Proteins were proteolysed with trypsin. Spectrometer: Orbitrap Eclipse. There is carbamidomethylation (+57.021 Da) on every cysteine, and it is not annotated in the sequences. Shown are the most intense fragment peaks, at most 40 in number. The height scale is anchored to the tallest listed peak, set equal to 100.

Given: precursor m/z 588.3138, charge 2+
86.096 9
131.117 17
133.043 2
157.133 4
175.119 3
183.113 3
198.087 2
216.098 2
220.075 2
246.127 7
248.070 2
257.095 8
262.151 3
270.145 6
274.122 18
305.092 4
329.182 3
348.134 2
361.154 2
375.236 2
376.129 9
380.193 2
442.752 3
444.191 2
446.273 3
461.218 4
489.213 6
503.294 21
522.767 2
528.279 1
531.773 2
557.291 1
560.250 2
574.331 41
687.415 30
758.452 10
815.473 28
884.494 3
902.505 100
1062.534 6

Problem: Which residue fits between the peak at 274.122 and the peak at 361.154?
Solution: A gap of 87.032 fits serine (S), residue mass 87.032.

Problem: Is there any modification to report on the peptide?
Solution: No, none.

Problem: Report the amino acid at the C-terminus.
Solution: Arginine, symbol R.

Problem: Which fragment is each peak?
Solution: 175.119 -> y1, 262.151 -> y2, 375.236 -> y3, 446.273 -> y4, 503.294 -> y5, 574.331 -> y6, 687.415 -> y7, 758.452 -> y8, 815.473 -> y9, 902.505 -> y10, 1062.534 -> y11, 531.773 -> y11^2+, 274.122 -> b2, 361.154 -> b3, 489.213 -> b5, 884.494 -> y10-H2O, 442.752 -> y10-H2O^2+, 522.767 -> y11-H2O^2+, 246.127 -> a2, 461.218 -> a5, 198.087 -> internal-SGA-H2O, 216.098 -> internal-SGA, 220.075 -> internal-CS-CO, 248.070 -> internal-CS, 305.092 -> internal-CSG, 329.182 -> internal-SGAI, 376.129 -> internal-CSGA, 86.096 -> imm L/I, 133.043 -> imm C(cam)

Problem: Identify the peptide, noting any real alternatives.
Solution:
1. LCSGAIAGAISR: 99%

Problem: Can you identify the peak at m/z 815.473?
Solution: The m/z 815.473 peak is y9, meaning the last 9 residues (GAIAGAISR), charge 1+.

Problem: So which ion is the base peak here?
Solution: You are looking at y10 at m/z 902.505, which corresponds to the last 10 residues (SGAIAGAISR), charge 1+.